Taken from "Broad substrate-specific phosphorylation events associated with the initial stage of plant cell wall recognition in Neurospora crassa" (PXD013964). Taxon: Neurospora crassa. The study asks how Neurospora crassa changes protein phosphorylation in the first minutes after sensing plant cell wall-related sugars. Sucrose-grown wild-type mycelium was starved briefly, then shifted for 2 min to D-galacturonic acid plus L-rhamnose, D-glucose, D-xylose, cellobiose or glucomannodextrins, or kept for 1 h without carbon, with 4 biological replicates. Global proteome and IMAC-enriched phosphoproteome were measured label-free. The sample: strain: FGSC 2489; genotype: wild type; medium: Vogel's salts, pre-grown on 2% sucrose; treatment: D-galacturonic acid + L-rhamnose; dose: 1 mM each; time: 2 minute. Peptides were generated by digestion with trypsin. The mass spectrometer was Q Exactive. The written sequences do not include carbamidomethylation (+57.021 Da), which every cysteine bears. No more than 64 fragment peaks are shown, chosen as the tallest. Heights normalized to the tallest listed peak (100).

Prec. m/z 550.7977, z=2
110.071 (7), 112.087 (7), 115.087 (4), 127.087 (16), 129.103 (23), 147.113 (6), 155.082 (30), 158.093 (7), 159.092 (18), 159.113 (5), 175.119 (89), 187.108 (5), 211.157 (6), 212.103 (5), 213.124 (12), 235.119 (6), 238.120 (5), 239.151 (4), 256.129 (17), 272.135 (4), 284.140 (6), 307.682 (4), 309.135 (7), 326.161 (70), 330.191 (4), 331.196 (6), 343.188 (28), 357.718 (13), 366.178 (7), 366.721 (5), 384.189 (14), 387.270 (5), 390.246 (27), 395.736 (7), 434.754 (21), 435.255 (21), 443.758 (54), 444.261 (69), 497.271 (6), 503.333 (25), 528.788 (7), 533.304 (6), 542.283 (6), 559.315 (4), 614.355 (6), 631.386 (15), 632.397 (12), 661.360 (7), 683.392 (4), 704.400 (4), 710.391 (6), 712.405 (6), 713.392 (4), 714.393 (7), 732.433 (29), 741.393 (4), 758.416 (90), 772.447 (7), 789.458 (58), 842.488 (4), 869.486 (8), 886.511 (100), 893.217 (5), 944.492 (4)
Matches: {"WRPGTITNR": "highly likely"}
PTMs: none; Calculated monoisotopic mass: 1099.5887 Da; Precursor mass error: -7.1 ppm; Backbone bonds with an ion: 3 of 8; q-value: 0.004; From protein: Small ribosomal subunit protein uS2m (mrp4, V5ILE0); Species: Neurospora crassa; Measured neutral mass: 1099.581 Da; Order taken from the database: W1-R2, G4-N8
Annotation: 175.119: y1+ | 661.360: y6+ | 758.416: y7+ | 343.188: b2+ | 158.093: y1-NH3+ | 272.135: y2-NH3+ | 741.393: y7-NH3+ | 326.161: b2-NH3+ | 542.283: precursor-NH3++ | 238.120: internal PGT-H2O | 256.129: internal PGT | 112.087: imm(R-NH3) | 159.092: imm(W)